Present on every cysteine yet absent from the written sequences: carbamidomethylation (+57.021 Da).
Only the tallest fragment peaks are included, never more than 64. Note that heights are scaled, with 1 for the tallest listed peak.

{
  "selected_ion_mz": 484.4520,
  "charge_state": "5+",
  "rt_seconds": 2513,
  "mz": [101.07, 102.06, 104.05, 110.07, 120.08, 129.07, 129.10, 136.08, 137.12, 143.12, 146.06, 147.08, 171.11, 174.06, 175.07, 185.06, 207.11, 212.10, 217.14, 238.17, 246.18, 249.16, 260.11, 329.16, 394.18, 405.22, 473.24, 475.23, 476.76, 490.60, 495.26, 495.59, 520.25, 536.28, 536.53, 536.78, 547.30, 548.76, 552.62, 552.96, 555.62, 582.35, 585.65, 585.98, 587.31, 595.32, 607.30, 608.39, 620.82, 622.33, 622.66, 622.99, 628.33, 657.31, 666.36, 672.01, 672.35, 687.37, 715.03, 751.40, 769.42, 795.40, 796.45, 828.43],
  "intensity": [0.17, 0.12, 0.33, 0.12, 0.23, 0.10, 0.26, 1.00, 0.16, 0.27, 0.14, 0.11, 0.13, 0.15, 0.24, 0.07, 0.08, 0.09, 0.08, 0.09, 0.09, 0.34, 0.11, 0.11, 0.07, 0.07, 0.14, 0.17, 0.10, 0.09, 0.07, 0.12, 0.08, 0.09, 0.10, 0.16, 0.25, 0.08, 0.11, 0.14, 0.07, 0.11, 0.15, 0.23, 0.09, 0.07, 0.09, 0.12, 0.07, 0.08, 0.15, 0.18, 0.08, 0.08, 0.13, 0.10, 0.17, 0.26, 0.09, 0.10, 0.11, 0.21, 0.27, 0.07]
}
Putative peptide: YLGAMQVADKKIEGEKHDMVR (fairly confident)
Modifications: none | Calculated monoisotopic mass: 2417.2195 Da | Bond coverage: 7 of 20 | Protein's organism: Homo sapiens
Interpreted peaks: imm Y (136.08); a(2) (249.16); imm M (104.05); y(15)(3+) isotope (585.98); imm Q (101.07); y(15)(3+) (585.65); y(14)(3+) isotope (552.96); imm H (110.07); imm E (102.06); y(14)(3+) (552.62); y(5)(2+) (329.16); int. GAM (260.11); y(10)(2+) (607.30); y(12)(3+) (490.60); y(4) (520.25); y(5) (657.31); y(16)(3+) (628.33); y(14)(2+) (828.43)

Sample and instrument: Species: Homo sapiens. The sample: extract: whole proteome; method: triplex SILAC (light/medium/heavy), basic reversed-phase fractionation, Q Exactive; silac mix: light DMSO, medium lenalidomide 1 uM, heavy lenalidomide 10 uM; fraction: 05. The protein sample was treated with trypsin for digestion. The fragments were produced by HCD.